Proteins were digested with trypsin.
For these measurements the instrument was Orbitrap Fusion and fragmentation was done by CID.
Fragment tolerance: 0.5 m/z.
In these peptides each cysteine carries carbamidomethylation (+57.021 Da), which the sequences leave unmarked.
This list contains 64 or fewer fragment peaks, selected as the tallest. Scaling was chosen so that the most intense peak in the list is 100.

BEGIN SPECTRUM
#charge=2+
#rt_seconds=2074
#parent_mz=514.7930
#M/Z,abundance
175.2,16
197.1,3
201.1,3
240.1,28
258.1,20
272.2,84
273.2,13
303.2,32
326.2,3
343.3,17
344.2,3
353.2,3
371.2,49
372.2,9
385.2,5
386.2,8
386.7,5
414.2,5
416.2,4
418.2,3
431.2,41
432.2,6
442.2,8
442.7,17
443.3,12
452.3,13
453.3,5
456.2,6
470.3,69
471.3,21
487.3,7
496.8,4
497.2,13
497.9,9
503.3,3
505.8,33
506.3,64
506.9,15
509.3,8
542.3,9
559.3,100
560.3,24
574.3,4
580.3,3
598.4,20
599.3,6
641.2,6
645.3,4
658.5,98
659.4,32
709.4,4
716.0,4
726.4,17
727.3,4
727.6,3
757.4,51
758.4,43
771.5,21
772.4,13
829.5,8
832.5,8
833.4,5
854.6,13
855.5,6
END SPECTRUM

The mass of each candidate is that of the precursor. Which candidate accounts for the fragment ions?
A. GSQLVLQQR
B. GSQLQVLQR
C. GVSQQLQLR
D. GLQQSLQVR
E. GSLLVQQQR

E = GSLLVQQQR. For the b and y ions, the match counts are 10 for A, 9 for B, 4 for C, 3 for D and 14 for E.

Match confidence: 99%
Ion assignments:
y1 175.2
b3-18 240.1
b3 258.1
y2 303.2
a4 343.3
b4-18 353.2
b4 371.2
b4 13C 372.2
y6^2 386.2
y3-17 414.2
y3 431.2
y3 13C 432.2
y7^2 442.7
b5-18 452.3
b5-18 13C 453.3
b5 470.3
b5 13C 471.3
p-18^2 505.8
y4-17 542.3
y4 559.3
y4 13C 560.3
b6-18 580.3
b6 598.4
b6 13C 599.3
y5 658.5
y5 13C 659.4
b7-17 709.4
b7 726.4
b7 13C 727.3
y6 771.5
y6 13C 772.4
b8 854.6
b8 13C 855.5